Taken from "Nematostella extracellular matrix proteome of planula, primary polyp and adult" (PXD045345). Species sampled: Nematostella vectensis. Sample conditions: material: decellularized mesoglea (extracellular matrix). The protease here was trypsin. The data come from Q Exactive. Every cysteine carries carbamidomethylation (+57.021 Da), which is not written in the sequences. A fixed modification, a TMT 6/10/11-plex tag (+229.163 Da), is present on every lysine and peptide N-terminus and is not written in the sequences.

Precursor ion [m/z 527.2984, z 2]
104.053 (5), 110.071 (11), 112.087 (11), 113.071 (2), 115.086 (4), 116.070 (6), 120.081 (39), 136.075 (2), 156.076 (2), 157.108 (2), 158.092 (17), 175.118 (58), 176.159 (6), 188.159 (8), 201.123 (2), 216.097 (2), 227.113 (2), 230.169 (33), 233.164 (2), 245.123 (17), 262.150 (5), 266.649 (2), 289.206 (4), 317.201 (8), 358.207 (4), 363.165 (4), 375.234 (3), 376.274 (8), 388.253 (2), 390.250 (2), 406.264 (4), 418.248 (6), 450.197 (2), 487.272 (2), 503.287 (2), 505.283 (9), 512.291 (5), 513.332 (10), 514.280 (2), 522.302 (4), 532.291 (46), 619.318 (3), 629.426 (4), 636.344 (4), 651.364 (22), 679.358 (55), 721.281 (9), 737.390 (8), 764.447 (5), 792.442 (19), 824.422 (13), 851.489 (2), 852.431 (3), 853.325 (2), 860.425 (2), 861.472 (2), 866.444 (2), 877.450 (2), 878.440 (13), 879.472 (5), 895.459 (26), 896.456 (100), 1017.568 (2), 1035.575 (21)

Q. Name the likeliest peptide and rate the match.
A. STNFLSR, probability 0.99

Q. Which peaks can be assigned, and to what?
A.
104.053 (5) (?), 110.071 (11) (?), 112.087 (11) (immonium R-NH3), 113.071 (2) (?), 115.086 (4) (?), 116.070 (6) (?), 120.081 (39) (immonium F), 136.075 (2) (?), 156.076 (2) (?), 157.108 (2) (y1-H2O), 158.092 (17) (y1-NH3), 175.118 (58) (y1), 176.159 (6) (?), 188.159 (8) (?), 201.123 (2) (internal LS), 216.097 (2) (internal TN), 227.113 (2) (?), 230.169 (33) (tag ion), 233.164 (2) (?), 245.123 (17) (y2-NH3), 262.150 (5) (y2), 266.649 (2) (?), 289.206 (4) (a1), 317.201 (8) (b1), 358.207 (4) (y3-NH3), 363.165 (4) (internal TNF), 375.234 (3) (y3), 376.274 (8) (?), 388.253 (2) (?), 390.250 (2) (a2), 406.264 (4) (?), 418.248 (6) (b2), 450.197 (2) (?), 487.272 (2) (?), 503.287 (2) (?), 505.283 (9) (?), 512.291 (5) (?), 513.332 (10) (?), 514.280 (2) (b3-H2O), 522.302 (4) (y4), 532.291 (46) (b3), 619.318 (3) (y5-NH3), 629.426 (4) (?), 636.344 (4) (y5), 651.364 (22) (a4), 679.358 (55) (b4), 721.281 (9) (?), 737.390 (8) (y6), 764.447 (5) (a5), 792.442 (19) (b5), 824.422 (13) (?), 851.489 (2) (?), 852.431 (3) (?), 853.325 (2) (?), 860.425 (2) (?), 861.472 (2) (?), 866.444 (2) (?), 877.450 (2) (?), 878.440 (13) (?), 879.472 (5) (b6), 895.459 (26) (?), 896.456 (100) (?), 1017.568 (2) (?), 1035.575 (21) (?)

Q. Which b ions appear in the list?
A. b1, b2, b3, b4, b5 and b6.